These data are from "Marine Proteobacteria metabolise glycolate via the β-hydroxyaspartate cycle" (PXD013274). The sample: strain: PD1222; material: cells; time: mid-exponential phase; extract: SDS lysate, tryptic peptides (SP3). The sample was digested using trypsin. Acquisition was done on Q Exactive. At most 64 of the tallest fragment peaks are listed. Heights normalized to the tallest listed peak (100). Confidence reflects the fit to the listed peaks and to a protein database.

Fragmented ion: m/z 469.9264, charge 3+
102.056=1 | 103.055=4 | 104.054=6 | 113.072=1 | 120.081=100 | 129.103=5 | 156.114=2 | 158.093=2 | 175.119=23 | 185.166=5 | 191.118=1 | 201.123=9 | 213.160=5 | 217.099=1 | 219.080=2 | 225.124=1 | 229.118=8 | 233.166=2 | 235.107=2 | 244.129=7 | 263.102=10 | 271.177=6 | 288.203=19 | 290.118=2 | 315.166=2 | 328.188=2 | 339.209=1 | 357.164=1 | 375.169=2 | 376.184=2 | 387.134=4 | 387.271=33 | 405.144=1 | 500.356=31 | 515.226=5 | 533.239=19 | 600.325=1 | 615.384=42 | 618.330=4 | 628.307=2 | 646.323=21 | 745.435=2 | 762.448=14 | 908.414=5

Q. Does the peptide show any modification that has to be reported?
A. None.

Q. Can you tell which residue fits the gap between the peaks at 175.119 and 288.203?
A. The separation is 113.084, consistent with leucine or isoleucine (L/I) at residue mass 113.084.

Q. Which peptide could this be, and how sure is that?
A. KDMSALFDLVLR [very high, 99%]

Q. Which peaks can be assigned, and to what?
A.
104.054 → imm. M
120.081 → imm. F
158.093 → y1-NH3
175.119 → y1
185.166 → internal-LV-CO
201.123 → internal-DL-CO
213.160 → internal-LV
219.080 → internal-MS
229.118 → internal-DL
235.107 → internal-FD-CO
244.129 → b2
263.102 → internal-FD
271.177 → y2-NH3
288.203 → y2
290.118 → internal-MSA
328.188 → internal-DLV
375.169 → b3
376.184 → internal-LFD
387.271 → y3
405.144 → internal-DMSA
500.356 → y4
515.226 → b5-H2O
533.239 → b5
615.384 → y5
618.330 → a6
628.307 → b6-H2O
646.323 → b6
762.448 → y6
908.414 → b8

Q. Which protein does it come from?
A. Large ribosomal subunit assembly factor BipA (bipA, A1B997), residues 179 to 190.

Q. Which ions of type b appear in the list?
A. b2, b3, b5, b6 and b8.

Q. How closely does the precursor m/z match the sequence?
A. Theoretical m/z 469.9270; mass error -1.3 ppm.

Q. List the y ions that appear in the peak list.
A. y1, y2, y3, y4, y5 and y6.